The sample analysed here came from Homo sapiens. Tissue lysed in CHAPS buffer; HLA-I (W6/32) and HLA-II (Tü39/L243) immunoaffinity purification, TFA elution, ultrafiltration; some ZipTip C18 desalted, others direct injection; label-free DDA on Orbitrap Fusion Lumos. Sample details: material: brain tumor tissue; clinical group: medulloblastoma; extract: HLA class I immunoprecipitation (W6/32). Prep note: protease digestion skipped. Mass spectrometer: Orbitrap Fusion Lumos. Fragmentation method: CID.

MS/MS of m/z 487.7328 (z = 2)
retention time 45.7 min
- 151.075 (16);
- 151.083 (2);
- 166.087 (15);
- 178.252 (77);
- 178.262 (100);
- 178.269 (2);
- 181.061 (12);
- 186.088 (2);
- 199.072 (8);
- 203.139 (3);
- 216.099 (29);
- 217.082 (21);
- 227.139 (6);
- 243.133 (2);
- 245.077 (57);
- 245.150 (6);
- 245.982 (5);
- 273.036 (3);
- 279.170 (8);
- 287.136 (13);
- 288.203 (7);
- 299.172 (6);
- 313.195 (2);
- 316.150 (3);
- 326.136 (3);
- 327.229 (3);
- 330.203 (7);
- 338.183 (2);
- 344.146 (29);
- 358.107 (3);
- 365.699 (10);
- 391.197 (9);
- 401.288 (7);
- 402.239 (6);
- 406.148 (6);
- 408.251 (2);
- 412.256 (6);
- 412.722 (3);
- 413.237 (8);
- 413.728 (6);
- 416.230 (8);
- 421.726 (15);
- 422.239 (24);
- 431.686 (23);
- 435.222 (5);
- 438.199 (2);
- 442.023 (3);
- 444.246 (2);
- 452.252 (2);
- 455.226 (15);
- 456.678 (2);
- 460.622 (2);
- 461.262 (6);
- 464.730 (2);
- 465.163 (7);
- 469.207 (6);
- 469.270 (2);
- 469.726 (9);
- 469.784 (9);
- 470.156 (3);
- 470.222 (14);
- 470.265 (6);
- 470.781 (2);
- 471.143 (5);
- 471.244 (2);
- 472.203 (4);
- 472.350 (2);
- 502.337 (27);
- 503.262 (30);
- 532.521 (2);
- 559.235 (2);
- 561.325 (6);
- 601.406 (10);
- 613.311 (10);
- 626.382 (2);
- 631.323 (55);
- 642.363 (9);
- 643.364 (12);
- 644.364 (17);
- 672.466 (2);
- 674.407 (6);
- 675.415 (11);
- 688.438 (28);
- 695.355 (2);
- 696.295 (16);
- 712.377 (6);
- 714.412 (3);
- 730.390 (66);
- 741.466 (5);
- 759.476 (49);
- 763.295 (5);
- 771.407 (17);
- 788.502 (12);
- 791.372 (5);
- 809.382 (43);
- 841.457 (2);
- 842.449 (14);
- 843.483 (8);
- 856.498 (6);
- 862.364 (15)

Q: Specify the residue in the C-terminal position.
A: Phenylalanine, symbol F.

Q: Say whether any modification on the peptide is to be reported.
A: No.

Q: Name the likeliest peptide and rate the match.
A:
- DEVQSHIF 99%

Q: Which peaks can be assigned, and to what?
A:
ion	m/z
y1+	166.087
a2+	217.082
b2+	245.077
y2+	279.170
a3+	316.150
b3-H2O+	326.136
int(SHI)	338.183
b3+	344.146
y6++	365.699
y3+	416.230
b4+	472.203
y4+	503.262
b5+	559.235
y5-H2O+	613.311
y5+	631.323
b6+	696.295
y6-H2O+	712.377
y6+	730.390
b7-H2O+	791.372
b7+	809.382

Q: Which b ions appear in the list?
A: b2, b3, b4, b5, b6 and b7.

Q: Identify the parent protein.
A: Probable phospholipid-transporting ATPase IIA (ATP9A, O75110), residues 419 to 426.

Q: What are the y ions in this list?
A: y1, y2, y3, y4, y5 and y6.

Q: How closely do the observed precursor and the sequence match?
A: Computed m/z 487.7325, giving +0.6 ppm error.